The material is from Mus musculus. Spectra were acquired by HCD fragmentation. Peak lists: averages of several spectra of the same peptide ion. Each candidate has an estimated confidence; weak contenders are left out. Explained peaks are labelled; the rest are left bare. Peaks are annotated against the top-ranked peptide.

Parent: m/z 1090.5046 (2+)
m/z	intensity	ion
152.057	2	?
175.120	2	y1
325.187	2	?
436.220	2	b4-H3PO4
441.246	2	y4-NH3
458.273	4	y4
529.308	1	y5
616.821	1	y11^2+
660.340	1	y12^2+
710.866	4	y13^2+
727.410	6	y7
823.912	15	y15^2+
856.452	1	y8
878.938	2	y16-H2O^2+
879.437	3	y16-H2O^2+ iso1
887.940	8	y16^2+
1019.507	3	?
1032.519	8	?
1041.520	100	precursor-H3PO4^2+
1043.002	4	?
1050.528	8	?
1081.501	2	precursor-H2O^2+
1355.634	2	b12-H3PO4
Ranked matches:
1. Q(pyro)LT(ph)QPETSYGREPTAPVSR (very high)
Mods: cyclisation to pyroglutamate on Q1 and phosphorylation on T3 | Formula: C90H143N26O35P | Calculated mass: 2178.9947 Da | Explained intensity: 86% | Backbone bonds with an ion: 10 of 18 | Protein: Drebrin-like protein (Dbnl, Q62418)